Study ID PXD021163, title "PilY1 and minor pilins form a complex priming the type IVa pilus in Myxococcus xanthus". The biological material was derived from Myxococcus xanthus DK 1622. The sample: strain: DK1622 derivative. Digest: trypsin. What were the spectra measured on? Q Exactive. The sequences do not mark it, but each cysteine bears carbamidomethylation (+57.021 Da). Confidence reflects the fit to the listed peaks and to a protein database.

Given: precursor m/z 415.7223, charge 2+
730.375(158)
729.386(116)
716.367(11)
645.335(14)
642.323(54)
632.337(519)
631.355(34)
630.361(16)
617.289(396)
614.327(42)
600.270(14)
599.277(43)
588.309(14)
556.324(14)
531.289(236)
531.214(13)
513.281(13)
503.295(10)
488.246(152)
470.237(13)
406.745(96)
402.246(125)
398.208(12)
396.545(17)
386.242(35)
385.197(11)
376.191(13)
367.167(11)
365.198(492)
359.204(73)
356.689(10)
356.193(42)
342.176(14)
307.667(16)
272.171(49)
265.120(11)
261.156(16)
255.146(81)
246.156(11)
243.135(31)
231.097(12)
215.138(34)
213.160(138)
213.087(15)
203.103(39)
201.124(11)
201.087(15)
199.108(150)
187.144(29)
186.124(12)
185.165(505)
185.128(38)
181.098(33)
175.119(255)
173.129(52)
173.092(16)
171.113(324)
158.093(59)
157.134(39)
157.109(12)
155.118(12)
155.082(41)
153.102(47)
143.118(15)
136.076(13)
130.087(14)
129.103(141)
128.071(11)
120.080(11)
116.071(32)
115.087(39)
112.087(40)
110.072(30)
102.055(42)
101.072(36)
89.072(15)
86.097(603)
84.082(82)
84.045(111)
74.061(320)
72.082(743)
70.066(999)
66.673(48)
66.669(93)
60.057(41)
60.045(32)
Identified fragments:
y1 +R 175.119
y3 +NL 402.246
y4 +E 531.289
y5 +T 632.337
y6 +P 729.386
y6++ 365.198
b2 +TP 199.108
y1-H2O 157.109
y1-NH3 158.093
y4-H2O 513.281
y5-H2O 614.327
y5-H2O++ 307.667
y6-H2O++ 356.193
y6-NH3++ 356.689
b2-H2O 181.098
a1 74.061
a2 171.113
int TE-CO 203.103
int TE-H2O 213.087
int TE 231.097
imm P 70.066
imm E-H2O 84.045
imm L/I 86.097
imm E 102.055
imm R-NH3 112.087
Assignment: TPTENLR 99%
PTMs: none | Elemental formula: C34H59N11O13 | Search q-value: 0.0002 | Precursor neutral mass: 829.430 Da